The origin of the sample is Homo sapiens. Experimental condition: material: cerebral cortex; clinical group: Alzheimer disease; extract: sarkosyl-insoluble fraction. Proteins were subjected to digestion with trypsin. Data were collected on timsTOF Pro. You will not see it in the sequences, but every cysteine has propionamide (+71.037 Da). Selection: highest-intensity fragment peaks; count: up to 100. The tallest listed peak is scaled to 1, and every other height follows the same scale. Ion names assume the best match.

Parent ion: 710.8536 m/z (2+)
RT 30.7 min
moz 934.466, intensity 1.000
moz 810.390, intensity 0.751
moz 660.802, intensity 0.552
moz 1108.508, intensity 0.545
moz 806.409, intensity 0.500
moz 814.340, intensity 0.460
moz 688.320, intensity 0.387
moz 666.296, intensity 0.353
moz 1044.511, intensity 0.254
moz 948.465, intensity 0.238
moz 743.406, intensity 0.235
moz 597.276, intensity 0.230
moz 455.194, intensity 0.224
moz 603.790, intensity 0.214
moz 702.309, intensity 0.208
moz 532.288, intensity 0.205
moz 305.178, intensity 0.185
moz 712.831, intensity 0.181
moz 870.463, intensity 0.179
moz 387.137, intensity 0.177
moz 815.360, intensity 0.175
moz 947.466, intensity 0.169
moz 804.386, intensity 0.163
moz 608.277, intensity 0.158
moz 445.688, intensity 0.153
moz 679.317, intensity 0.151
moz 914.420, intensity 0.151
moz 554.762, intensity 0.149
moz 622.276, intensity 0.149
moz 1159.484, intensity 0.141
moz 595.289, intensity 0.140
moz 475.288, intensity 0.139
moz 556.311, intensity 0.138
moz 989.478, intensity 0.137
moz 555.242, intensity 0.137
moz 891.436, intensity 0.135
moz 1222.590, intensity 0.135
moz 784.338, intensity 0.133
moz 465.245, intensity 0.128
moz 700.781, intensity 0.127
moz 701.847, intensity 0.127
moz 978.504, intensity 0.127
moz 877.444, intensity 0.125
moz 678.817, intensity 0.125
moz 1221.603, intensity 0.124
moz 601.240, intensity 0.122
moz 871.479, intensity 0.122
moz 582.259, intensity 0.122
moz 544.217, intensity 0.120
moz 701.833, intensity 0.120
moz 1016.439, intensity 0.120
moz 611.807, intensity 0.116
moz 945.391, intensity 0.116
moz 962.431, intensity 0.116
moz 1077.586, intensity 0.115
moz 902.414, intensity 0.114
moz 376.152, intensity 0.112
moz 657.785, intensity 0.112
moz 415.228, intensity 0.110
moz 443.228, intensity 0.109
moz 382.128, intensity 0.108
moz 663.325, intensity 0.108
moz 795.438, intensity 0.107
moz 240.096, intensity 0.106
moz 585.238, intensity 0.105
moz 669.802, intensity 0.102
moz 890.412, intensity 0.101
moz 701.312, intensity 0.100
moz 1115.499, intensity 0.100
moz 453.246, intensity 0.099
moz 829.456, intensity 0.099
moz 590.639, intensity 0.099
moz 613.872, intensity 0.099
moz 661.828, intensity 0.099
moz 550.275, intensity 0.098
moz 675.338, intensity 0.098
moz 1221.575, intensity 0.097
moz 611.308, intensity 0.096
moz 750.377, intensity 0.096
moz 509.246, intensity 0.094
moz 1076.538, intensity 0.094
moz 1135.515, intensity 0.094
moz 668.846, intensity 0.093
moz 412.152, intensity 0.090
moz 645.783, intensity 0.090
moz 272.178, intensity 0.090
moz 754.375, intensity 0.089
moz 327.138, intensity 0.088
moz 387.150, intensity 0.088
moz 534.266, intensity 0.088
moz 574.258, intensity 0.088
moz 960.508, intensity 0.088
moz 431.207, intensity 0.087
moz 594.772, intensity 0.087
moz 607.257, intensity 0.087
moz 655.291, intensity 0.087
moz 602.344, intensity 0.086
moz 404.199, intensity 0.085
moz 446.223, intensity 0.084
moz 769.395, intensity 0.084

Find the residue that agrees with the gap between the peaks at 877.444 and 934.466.
The separation is 57.022, consistent with glycine (G) at residue mass 57.021.

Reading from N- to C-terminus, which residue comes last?
Lysine, K.

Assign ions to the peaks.
m/z 934.466: y10
m/z 1108.508: y11
m/z 806.409: y8
m/z 1044.511: y11-CH4SO
m/z 597.276: b6-H2O
m/z 870.463: y10-CH4SO
m/z 554.762: y11²⁺
m/z 701.847: prec-H2O²⁺
m/z 877.444: y9
m/z 1221.603: y12
m/z 611.807: y12²⁺ iso1
m/z 675.338: y13²⁺
m/z 611.308: y12²⁺
m/z 655.291: b7-NH3
m/z 602.344: y6

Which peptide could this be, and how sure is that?
1. AQLCGAGM(+15.99)AAVVDK: secure, 99%